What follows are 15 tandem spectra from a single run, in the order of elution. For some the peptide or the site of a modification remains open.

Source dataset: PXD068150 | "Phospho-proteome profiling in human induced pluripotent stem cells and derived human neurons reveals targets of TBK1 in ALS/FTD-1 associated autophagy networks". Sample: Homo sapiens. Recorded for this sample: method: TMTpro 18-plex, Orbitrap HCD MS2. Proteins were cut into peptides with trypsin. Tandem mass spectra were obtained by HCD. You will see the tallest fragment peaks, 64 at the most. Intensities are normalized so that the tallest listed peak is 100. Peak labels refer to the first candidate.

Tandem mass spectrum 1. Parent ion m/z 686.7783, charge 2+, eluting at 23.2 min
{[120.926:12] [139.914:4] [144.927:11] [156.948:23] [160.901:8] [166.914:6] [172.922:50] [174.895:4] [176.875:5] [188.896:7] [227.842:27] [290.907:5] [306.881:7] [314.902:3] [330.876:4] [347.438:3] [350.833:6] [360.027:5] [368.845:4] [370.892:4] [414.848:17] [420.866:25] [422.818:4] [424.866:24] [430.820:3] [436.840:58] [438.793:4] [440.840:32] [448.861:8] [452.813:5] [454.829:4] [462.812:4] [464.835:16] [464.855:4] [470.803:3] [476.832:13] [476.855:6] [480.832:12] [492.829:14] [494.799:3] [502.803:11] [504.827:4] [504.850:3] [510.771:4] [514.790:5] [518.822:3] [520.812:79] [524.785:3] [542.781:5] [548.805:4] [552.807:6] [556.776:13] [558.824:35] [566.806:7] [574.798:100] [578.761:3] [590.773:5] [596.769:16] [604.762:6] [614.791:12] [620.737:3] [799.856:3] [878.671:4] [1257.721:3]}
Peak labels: no assignments
Possible identities: no peptide assigned
Neutral mass: 1371.542 Da

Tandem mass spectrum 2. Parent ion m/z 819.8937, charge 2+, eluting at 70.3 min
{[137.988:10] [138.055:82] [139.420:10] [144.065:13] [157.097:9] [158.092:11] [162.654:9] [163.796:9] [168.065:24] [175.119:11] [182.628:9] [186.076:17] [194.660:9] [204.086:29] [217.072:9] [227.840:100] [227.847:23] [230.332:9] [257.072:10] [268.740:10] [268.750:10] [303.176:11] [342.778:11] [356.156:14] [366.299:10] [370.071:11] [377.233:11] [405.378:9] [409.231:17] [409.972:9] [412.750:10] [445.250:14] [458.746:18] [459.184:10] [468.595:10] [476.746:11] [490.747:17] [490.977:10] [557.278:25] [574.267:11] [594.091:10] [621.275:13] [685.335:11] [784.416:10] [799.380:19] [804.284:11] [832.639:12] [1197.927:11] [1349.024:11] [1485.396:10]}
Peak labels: no assignments
Possible identities: none found
Neutral mass: 1637.773 Da

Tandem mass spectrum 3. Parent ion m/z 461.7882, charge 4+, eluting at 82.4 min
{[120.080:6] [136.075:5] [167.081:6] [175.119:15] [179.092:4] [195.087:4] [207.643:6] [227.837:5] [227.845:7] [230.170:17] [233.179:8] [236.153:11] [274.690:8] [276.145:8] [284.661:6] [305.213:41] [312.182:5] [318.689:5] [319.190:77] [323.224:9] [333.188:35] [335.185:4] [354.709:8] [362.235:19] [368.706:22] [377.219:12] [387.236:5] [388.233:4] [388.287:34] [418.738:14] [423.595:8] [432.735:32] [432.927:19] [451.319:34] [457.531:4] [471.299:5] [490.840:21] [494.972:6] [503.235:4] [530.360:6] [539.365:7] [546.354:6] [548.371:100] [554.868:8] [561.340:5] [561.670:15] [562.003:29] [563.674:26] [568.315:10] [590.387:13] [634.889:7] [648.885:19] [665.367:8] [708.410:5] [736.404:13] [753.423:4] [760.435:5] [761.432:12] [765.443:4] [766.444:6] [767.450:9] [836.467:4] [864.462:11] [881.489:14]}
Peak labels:
- y1 +K[TMTpro], 451.319
- y2 +P, 548.371
- y2^2, 274.690
- y3^2 +K[TMTpro], 490.840
- y4^2 +P, 539.365
- b5, 864.462
- b6^2 +K[TMTpro], 648.885
- y2-18, 530.360
- a5, 836.467
- parent-17^4, 457.531
- imm F, 120.080
- intact tag, 305.213
Possible identities:
  [TMTpro]-FPSMPK[TMTpro]PK[TMTpro] - toss-up, 60%
  other - toss-up, 40%
Neutral mass: 1843.124 Da

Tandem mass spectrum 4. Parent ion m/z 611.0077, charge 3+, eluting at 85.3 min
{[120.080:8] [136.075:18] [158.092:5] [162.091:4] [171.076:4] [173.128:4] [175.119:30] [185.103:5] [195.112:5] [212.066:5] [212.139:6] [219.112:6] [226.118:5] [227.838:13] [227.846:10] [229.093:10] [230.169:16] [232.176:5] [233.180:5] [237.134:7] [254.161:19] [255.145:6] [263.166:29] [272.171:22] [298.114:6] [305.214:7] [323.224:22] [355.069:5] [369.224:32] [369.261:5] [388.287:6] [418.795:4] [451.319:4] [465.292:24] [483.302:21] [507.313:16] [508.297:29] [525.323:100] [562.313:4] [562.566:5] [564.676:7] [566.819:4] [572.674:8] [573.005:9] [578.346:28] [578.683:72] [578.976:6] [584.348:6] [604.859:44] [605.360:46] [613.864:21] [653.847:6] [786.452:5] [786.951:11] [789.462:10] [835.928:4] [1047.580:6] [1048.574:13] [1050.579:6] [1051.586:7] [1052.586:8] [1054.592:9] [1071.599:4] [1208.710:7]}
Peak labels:
- y1 +R, 175.119
- y2 +P, 272.171
- y4 +PR, 525.323
- y4^2, 263.166
- b1^2 +[TMTpro]-K[TMTpro], 369.261
- b2^2 +V, 418.795
- b6^2, 653.847
- y1-17, 158.092
- y2-18, 254.161
- y2-17, 255.145
- y4-18, 507.313
- y4-17, 508.297
- b6-98, 1208.710
- b6-98^2, 604.859
- parent-98^3, 578.346
- intact tag, 305.214
- b6-98^2+i, 605.360
Possible identities:
  [TMTpro]-K[TMTpro]VSS[Phospho]TDPRPR - toss-up, 40%
  [TMTpro]-K[TMTpro]VS[Phospho]STDPRPR - long shot, 30%
  [TMTpro]-K[TMTpro]VSST[Phospho]DPRPR - long shot, 15%
  other - long shot, 15%
Neutral mass: 1830.001 Da

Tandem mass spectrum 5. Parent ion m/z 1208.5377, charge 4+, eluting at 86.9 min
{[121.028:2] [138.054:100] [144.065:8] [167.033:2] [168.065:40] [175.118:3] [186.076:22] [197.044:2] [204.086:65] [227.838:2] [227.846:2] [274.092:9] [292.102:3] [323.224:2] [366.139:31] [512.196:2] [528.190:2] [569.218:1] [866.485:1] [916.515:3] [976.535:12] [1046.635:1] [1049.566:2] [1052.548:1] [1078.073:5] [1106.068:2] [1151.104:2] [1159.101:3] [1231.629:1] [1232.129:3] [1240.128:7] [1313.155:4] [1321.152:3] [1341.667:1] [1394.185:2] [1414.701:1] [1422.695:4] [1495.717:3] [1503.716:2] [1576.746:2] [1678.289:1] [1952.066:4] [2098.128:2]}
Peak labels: no assignments
Possible identities: no peptide assigned
Neutral mass: 4830.122 Da

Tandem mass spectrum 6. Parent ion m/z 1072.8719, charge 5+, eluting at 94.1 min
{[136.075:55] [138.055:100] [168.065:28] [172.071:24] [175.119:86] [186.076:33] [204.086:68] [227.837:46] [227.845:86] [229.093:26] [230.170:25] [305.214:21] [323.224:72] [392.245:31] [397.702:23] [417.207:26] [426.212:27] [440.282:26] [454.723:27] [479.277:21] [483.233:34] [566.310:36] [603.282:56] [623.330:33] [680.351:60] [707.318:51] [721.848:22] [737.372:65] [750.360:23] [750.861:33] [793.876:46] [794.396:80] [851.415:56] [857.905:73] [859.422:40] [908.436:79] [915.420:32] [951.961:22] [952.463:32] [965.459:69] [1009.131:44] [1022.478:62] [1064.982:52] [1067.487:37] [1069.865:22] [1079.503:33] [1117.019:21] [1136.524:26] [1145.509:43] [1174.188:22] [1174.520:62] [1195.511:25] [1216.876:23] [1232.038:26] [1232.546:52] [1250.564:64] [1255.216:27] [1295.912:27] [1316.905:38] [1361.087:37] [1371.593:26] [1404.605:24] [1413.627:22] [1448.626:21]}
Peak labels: no assignments
Possible identities: no peptide assigned
Neutral mass: 5359.323 Da

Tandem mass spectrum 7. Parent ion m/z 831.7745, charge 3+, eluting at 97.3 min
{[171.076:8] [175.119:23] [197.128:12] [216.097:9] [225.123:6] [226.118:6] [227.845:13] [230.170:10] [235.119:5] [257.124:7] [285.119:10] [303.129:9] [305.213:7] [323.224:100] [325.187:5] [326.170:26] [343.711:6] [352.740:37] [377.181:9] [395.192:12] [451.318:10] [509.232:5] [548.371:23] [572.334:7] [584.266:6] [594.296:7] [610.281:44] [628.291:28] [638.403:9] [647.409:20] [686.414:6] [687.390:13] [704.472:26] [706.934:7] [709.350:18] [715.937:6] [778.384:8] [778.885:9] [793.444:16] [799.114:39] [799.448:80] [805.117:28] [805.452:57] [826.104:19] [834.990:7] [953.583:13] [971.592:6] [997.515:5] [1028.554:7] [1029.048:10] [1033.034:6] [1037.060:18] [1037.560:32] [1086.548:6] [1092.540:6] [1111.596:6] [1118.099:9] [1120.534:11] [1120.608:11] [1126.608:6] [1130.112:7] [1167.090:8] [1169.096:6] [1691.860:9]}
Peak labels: no assignments
Possible identities: none found
Neutral mass: 2492.302 Da

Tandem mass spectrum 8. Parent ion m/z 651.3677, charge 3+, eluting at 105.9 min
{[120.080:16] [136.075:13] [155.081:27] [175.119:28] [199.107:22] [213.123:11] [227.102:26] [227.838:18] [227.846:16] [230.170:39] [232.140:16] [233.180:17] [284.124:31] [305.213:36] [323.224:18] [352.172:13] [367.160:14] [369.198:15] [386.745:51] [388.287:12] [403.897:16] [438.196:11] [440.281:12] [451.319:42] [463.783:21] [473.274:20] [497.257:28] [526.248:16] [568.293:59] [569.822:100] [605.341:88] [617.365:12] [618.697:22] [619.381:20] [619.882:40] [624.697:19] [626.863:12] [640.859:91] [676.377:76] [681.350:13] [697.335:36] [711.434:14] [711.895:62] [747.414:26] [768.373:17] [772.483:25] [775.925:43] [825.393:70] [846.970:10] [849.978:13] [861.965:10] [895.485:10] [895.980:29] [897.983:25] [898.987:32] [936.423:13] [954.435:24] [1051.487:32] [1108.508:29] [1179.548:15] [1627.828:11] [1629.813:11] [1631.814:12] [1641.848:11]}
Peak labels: no assignments
Possible identities: no reliable match
Neutral mass: 1951.081 Da

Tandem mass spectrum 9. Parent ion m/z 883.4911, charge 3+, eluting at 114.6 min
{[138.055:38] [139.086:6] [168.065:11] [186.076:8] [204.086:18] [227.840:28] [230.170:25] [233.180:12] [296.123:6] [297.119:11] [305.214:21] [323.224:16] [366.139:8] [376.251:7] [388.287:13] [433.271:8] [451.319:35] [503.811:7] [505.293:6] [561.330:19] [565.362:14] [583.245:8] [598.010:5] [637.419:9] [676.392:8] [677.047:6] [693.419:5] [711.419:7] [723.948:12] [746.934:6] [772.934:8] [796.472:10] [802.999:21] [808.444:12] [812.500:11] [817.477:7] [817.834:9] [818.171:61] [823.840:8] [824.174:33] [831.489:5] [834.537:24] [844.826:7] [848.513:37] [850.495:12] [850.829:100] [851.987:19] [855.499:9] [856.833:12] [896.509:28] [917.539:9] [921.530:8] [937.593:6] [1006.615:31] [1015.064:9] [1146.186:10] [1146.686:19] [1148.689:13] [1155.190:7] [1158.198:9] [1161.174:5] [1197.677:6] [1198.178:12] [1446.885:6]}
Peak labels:
- y1 +K[TMTpro], 451.319
- y3 +SV, 637.419
- y5 +PN, 848.513
- y8^2 +PK[TMTpro]S[Phospho], 772.934
- b1 +[TMTpro]-A, 376.251
- b2 +E, 505.293
- b3 +K[TMTpro], 937.593
- b6^2 +S[Phospho]PK[TMTpro], 817.477
- y5-17, 831.489
- y6-98, 917.539
- y8-98, 1446.885
- y8-98^2, 723.948
- b4-98, 1006.615
- b4-98^2, 503.811
- b7-98^2, 851.987
- parent-98^3, 850.829
- intact tag, 305.214
Possible identities:
  [TMTpro]-AEK[TMTpro]S[Phospho]PK[TMTpro]S[Phospho]PNSVK[TMTpro] - very likely, 95%
PTMs: a TMTpro tag on the N-terminus, a TMTpro tag on K3, phosphorylation on S4, a TMTpro tag on K6, phosphorylation on S7 and a TMTpro tag on K12
Matched intensity: 34%
Neutral mass: 2647.451 Da
Order not shown by the fragments: P5-K6, P8-N9, S10-V11

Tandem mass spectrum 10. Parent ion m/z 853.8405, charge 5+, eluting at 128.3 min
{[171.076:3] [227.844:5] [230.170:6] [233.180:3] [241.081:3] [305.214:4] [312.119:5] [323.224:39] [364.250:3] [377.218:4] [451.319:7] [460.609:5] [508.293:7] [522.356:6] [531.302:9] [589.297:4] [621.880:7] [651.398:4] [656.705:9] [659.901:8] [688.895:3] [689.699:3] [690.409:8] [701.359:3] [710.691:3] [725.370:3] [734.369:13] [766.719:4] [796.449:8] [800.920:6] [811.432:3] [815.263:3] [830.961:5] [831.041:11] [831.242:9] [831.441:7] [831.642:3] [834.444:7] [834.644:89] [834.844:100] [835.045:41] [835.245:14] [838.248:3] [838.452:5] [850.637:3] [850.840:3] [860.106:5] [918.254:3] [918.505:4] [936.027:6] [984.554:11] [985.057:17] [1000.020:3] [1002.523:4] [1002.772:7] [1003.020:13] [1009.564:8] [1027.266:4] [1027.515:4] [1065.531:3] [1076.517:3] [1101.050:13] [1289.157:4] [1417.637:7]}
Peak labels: no assignments
Possible identities: unassigned
Neutral mass: 4264.166 Da

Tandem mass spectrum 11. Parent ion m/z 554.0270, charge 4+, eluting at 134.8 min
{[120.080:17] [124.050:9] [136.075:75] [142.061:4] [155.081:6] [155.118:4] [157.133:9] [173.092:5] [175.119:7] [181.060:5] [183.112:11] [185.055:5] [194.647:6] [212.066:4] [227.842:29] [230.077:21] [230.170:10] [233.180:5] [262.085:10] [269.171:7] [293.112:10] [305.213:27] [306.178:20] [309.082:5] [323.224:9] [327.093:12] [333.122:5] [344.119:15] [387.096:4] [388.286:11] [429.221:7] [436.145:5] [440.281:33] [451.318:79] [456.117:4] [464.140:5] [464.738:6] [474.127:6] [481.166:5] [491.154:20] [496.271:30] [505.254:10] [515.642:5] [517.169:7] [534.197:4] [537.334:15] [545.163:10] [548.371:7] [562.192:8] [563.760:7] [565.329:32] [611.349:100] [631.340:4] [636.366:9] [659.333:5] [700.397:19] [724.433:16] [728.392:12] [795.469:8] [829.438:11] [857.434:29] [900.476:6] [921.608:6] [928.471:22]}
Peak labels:
- y1 +K[TMTpro], 451.318
- y2 +C[Carbamidomethyl], 611.349
- y2^2, 306.178
- y3 +L, 724.433
- y4 +A, 795.469
- NM[Oxidation]A internal, 333.122
- imm Y, 136.075
- intact tag, 305.213
Possible identities:
  [TMTpro]-DNNM[Oxidation]APYYEALC[Carbamidomethyl]K[TMTpro] - toss-up, 60%
  other - toss-up, 40%
Neutral mass: 2212.079 Da

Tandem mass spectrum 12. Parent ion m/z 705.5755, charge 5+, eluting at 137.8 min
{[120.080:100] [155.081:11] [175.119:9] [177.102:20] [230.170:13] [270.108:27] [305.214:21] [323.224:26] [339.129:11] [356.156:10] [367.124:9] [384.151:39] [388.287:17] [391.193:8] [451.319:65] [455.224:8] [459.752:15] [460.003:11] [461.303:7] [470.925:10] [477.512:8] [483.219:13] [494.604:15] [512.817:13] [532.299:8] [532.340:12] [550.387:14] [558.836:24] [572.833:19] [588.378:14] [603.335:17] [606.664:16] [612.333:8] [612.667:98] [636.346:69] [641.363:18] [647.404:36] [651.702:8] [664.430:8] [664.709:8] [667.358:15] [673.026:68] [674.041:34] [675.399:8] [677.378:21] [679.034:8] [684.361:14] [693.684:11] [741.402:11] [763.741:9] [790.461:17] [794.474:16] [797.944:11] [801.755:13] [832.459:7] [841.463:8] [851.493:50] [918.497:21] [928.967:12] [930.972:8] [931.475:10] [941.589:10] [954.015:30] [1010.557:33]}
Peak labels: no assignments
Possible identities: no peptide assigned
Neutral mass: 3522.841 Da

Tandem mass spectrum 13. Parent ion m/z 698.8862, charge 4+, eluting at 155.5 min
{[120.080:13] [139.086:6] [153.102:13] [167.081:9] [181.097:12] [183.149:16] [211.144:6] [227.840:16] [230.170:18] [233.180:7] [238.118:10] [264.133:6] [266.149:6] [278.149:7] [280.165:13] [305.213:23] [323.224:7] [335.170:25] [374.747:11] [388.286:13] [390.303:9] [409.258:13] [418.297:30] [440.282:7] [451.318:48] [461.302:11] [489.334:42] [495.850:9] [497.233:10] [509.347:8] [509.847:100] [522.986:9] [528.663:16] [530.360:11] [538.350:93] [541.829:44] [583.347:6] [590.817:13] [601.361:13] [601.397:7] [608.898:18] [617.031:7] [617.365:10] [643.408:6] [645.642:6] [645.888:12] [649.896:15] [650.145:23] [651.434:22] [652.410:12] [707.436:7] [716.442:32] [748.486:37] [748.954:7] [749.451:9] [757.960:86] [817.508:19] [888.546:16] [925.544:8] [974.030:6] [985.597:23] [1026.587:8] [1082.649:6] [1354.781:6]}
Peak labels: no assignments
Possible identities: unassigned
Neutral mass: 2791.516 Da

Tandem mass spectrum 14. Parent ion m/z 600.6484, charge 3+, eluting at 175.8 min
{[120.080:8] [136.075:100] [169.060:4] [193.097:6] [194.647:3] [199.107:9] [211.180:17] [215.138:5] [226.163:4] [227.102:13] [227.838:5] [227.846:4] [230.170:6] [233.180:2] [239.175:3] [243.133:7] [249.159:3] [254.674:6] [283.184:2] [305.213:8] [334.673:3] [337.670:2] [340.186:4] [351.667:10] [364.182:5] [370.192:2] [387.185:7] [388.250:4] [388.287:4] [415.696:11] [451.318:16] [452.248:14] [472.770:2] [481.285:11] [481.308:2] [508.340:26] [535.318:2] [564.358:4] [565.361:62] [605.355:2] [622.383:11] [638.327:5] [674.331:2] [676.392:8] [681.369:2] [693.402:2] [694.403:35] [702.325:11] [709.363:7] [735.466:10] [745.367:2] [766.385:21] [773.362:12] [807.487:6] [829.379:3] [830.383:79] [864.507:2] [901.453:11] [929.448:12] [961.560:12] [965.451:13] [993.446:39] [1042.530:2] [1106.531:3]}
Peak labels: no assignments
Possible identities: unassigned
Neutral mass: 1798.923 Da

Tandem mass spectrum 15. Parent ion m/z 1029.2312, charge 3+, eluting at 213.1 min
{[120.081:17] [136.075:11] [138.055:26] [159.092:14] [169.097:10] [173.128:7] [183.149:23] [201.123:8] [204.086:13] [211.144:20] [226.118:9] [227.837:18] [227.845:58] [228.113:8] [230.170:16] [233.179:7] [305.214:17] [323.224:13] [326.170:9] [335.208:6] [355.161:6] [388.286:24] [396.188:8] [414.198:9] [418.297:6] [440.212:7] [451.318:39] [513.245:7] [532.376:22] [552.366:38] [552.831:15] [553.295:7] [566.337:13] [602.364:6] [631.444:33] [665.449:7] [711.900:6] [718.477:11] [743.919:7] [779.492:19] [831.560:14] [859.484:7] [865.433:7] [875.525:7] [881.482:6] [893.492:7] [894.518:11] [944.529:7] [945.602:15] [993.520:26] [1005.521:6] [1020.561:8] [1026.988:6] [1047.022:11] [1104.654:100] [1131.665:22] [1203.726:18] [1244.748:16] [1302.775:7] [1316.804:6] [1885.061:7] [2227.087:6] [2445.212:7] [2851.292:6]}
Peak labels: no assignments
Possible identities: no reliable match
Neutral mass: 3084.672 Da